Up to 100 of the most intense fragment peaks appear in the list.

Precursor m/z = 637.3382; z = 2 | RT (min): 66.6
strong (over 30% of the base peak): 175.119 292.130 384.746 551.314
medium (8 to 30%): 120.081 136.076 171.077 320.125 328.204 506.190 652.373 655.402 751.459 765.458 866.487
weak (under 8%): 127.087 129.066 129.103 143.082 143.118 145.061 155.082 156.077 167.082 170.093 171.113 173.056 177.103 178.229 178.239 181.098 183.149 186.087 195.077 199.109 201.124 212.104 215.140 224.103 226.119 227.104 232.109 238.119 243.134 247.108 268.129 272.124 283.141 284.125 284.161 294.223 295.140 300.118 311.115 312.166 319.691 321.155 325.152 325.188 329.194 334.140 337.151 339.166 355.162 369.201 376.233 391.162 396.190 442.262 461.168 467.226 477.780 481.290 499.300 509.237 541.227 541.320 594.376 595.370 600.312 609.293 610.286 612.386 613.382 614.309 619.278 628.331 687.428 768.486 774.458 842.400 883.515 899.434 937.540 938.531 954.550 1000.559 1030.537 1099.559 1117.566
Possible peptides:
  (cam)-DFADIPNLRR [80%]
  D(cam)FADIPNLRR [10%]
The fragments leave the site open.
Organism: Homo sapiens
Peak assignments, assuming the first: 384.746 is y6^2+ | 551.314 is y9^2+ | 292.130 is a2 | 175.119 is y1 | 328.204 is y5^2+ | 320.125 is b2 | 655.402 is y5 | 506.190 is b4 | 120.081 is Imm-F | 866.487 is y7-17 | 751.459 is y6-17 | 768.486 is y6 | 334.140 is FAD internal | 481.290 is PNLR internal | 619.278 is b5 | 391.162 is b3 | 319.691 is y5-17^2+ | 883.515 is y7 | 954.550 is y8 | 212.104 is PN internal | 145.061 is a1 | 541.320 is y4-17 | 628.331 is parent-18^2+ | 442.262 is y7^2+ | 325.188 is IPN internal | 376.233 is y6-17^2+ | 173.056 is b1 | 1099.559 is b9 | 477.780 is y8^2+

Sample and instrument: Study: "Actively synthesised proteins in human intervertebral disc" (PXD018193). Source organism: Homo sapiens. Recorded for this sample: material: annulus fibrosus; clinical group: adolescent idiopathic scoliosis (young, non-degenerated); treatment: ex vivo explant culture with heavy arginine and lysine in hypoxia (1% oxygen); time: 7 days; medium: arginine- and lysine-free alpha-MEM with 10% dialysed FBS, Arg6 and Lys4. Digestion protease: trypsin. Measured on Orbitrap Fusion Lumos (HCD).